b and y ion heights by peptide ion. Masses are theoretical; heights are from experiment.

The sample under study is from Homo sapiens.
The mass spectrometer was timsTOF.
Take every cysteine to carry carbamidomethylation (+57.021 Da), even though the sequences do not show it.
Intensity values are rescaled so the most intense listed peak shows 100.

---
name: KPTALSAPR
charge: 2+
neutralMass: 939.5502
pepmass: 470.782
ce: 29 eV
masses: [226.155, 272.172, 327.203, 343.209, 398.240, 430.241, 511.324, 543.325, 598.356, 614.362, 669.393, 715.410, 766.446, 812.462]
heights: [9, 8, 4, 9, 9, 22, 6, 52, 6, 27, 9, 58, 16, 100]
label: ["b2", "y2", "b3", "y3", "b4", "y4", "b5", "y5", "b6", "y6", "b7", "y7", "b8", "y8"]

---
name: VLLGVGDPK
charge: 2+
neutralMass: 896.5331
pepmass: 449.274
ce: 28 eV
masses: [213.160, 244.166, 326.244, 359.193, 383.265, 416.214, 482.334, 515.282, 539.355, 572.304, 654.382, 685.388, 798.472]
heights: [13, 100, 12, 12, 14, 19, 11, 19, 12, 70, 11, 95, 35]
label: ["b2", "y2", "b3", "y3", "b4", "y4", "b5", "y5", "b6", "y6", "b7", "y7", "y8"]

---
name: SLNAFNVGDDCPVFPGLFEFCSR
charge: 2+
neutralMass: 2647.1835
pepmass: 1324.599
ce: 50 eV
masses: [315.166, 422.182, 569.250, 746.383, 918.432, 1112.519, 1193.489, 1389.610]
heights: [92, 100, 29, 29, 59, 46, 39, 44]
label: ["b3", "y3", "y4", "b7", "b9", "y9", "b11", "b13"]

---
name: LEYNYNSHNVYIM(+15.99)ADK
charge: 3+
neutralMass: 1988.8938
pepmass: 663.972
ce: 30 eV
masses: [243.134, 262.140, 333.177, 406.197, 480.212, 520.240, 553.769, 568.244, 593.296, 597.285, 617.778, 654.306, 683.304, 699.310, 735.838, 756.360, 792.859, 797.346, 855.428, 874.391, 938.912, 969.471, 1021.437, 1106.530, 1307.605, 1397.612]
heights: [36, 11, 13, 7, 9, 26, 20, 12, 12, 20, 20, 18, 15, 11, 12, 21, 38, 10, 6, 100, 16, 11, 14, 11, 8, 12]
label: ["b2", "y2", "y3", "b3", "y4", "b4", "y9 2+", "b9 2+", "y5", "y10 2+", "b10 2+", "y11 2+", "b5", "b11 2+", "y12 2+", "y6", "y13 2+", "b6", "y7", "y14 2+", "y15 2+", "y8", "b8", "y9", "y11", "b11"]

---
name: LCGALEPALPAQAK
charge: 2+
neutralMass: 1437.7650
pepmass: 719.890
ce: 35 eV
masses: [274.122, 331.143, 402.181, 417.246, 514.298, 515.265, 627.382, 644.307, 698.420, 741.360, 795.472, 812.397, 924.515, 925.481, 1037.599, 1108.636, 1165.658]
heights: [8, 7, 34, 10, 19, 18, 5, 31, 11, 4, 100, 6, 11, 7, 9, 9, 6]
label: ["b2", "b3", "b4", "y4", "y5", "b5", "y6", "b6", "y7", "b7", "y8", "b8", "y9", "b9", "y10", "y11", "y12"]

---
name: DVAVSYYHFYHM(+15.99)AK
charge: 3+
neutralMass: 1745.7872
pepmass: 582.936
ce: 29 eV
masses: [215.103, 286.140, 365.185, 385.208, 472.240, 475.221, 502.244, 556.753, 635.304, 638.284, 665.308, 681.800, 731.335, 766.853, 812.376, 949.435, 1112.498, 1275.562]
heights: [24, 21, 21, 19, 31, 36, 34, 18, 19, 21, 11, 100, 27, 27, 25, 29, 11, 10]
label: ["b2", "b3", "y3", "b4", "b5", "y7 2+", "y4", "y8 2+", "b6", "y9 2+", "y5", "y10 2+", "y11 2+", "y12 2+", "y6", "y7", "y8", "y9"]

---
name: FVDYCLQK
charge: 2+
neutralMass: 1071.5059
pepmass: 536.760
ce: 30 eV
masses: [247.144, 275.171, 388.255, 548.286, 685.265, 711.349, 798.349, 826.376, 925.445, 926.408]
heights: [6, 16, 18, 26, 14, 26, 7, 100, 21, 6]
label: ["b2", "y2", "y3", "y4", "b5", "y5", "b6", "y6", "y7", "b7"]

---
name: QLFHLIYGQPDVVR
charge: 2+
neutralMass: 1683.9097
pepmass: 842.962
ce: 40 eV
masses: [274.187, 526.277, 639.361, 752.445, 770.416, 933.479, 1046.563, 1159.647, 1296.706, 1443.774, 1510.805]
heights: [26, 62, 52, 42, 100, 32, 44, 32, 30, 26, 42]
label: ["y2", "b4", "b5", "b6", "y7", "y8", "y9", "y10", "y11", "y12", "b13"]

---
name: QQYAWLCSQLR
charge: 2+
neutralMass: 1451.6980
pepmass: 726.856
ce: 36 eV
masses: [257.124, 420.188, 491.225, 503.294, 663.324, 677.304, 776.408, 962.488, 1033.525, 1196.588]
heights: [88, 42, 47, 34, 100, 40, 50, 41, 41, 47]
label: ["b2", "b3", "b4", "y4", "y5", "b5", "y6", "y7", "y8", "y9"]

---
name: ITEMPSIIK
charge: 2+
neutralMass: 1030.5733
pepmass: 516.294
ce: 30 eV
masses: [373.281, 557.366, 572.275, 659.307, 688.406, 772.391, 817.449, 885.475, 918.496]
heights: [23, 71, 40, 29, 31, 19, 39, 25, 100]
label: ["y3", "y5", "b5", "b6", "y6", "b7", "y7", "b8", "y8"]

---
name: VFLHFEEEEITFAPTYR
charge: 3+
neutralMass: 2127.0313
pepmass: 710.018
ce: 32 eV
masses: [247.144, 268.645, 338.182, 428.222, 439.230, 497.287, 516.245, 536.283, 580.767, 607.320, 637.309, 644.355, 687.832, 754.388, 761.367, 773.398, 796.885, 845.412, 855.436, 884.912, 902.441, 941.455, 968.520, 1014.989, 1031.483, 1097.563, 1160.526, 1273.610, 1374.658]
heights: [18, 38, 16, 41, 26, 17, 21, 100, 54, 70, 17, 15, 32, 55, 18, 9, 15, 12, 31, 16, 12, 14, 12, 22, 11, 7, 17, 31, 16]
label: ["b2", "y4 2+", "y2", "y7 2+", "y3", "b4", "b8 2+", "y4", "b9 2+", "y5", "b10 2+", "b5", "b11 2+", "y6", "b12 2+", "b6", "b13 2+", "b14 2+", "y7", "y14 2+", "b7", "y15 2+", "y8", "y16 2+", "b8", "y9", "b9", "b10", "b11"]

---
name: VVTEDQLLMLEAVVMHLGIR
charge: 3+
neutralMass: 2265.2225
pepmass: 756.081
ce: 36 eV
masses: [300.192, 345.224, 413.242, 458.309, 498.295, 544.261, 595.367, 619.358, 672.320, 684.878, 726.408, 741.420, 785.404, 797.962, 825.476, 861.992, 898.488, 919.505, 924.545, 984.026, 990.021, 995.582, 1029.529, 1034.550, 1084.084, 1124.625, 1237.708, 1342.692, 1368.749, 1481.833]
heights: [57, 47, 59, 34, 76, 55, 46, 65, 38, 64, 61, 85, 26, 100, 36, 42, 42, 81, 59, 60, 50, 57, 28, 92, 40, 40, 33, 34, 27, 27]
label: ["b3", "y3", "y7 2+", "y4", "y9 2+", "b5", "y5", "y11 2+", "b6", "y12 2+", "y6", "y13 2+", "b7", "y14 2+", "y7", "y15 2+", "b8", "y16 2+", "y8", "y17 2+", "b18 2+", "y9", "b9", "y18 2+", "y19 2+", "y10", "y11", "b12", "y12", "y13"]

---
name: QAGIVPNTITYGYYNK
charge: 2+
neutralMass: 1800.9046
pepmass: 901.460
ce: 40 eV
masses: [257.124, 370.208, 469.277, 644.304, 680.373, 807.367, 908.415, 1333.642, 1432.711]
heights: [30, 100, 36, 21, 49, 35, 24, 27, 39]
label: ["b3", "b4", "b5", "y5", "b7", "y6", "y7", "y11", "y12"]

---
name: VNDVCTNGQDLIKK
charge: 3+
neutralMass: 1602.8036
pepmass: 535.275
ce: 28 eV
masses: [275.208, 329.146, 428.214, 501.376, 588.245, 588.806, 638.340, 695.853, 729.356, 752.875, 801.483, 915.526, 1176.604]
heights: [65, 52, 43, 55, 71, 54, 62, 100, 63, 42, 30, 27, 26]
label: ["y2", "b3", "b4", "y4", "b5", "y10 2+", "y11 2+", "y12 2+", "b13 2+", "y13 2+", "y7", "y8", "y10"]